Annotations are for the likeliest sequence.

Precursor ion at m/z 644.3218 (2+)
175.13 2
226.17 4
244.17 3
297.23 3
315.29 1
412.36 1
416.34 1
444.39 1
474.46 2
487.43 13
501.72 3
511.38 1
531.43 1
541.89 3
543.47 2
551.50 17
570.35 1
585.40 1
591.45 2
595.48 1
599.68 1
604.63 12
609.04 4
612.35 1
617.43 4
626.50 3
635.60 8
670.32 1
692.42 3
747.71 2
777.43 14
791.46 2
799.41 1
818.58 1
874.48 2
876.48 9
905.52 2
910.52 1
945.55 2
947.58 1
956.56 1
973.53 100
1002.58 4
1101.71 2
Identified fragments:
y1: 175.13
y5: 617.43
y6: 777.43
y7: 876.48
y8: 973.53
y8 2+: 487.43
y9 2+: 551.50
y10 2+: 609.04
b5: 511.38
b3-H2O: 297.23
parent-H2O 2+: 635.60
Proposed sequence: ADKPVC(cam)EALER (prob. 99%)
Elemental formula: C53H90N16O19S
Share of listed intensity explained: 72%
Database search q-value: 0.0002
Order taken from the database: E7-E10

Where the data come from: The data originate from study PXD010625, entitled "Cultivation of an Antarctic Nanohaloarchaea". Recorded for this sample: run type: fraction series; organism: Candidatus Nanohaloarchaeum antarcticus with Halorubrum lacusprofundi (enrichment co-culture); material: cells (whole cell protein extract); extract: SDS-PAGE gel slice, in-gel trypsin digest; fraction: gel slice 95-175 kDa. Protein digestion was performed with trypsin. The spectra were recorded on Orbitrap Fusion Lumos. Expect fragment mass errors of up to 0.5 m/z.